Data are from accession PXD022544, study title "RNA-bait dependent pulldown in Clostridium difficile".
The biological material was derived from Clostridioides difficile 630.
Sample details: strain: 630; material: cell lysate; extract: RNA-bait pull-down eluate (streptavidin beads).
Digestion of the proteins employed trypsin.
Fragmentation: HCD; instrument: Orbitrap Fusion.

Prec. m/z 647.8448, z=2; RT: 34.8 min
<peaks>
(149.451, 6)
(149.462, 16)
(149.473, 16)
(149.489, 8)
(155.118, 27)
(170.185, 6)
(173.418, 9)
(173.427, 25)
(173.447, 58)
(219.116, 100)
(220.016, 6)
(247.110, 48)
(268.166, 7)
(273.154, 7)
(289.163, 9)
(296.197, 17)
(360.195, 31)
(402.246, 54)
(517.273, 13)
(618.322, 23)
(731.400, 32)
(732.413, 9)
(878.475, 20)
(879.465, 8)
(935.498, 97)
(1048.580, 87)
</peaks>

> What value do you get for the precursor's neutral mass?
Applying (m/z − 1.00728) × 2 yields 1293.675 Da.

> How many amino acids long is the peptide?
Number of residues: 12.

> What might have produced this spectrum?
1. M[Oxidation]VLGFLTDIGGR: near certain, 99%

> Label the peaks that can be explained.
289.163 y3; 402.246 y4; 517.273 y5; 618.322 y6; 731.400 y7; 878.475 y8; 935.498 y9; 1048.580 y10; 247.110 b2; 360.195 b3; 296.197 b3-CH4SO; 219.116 a2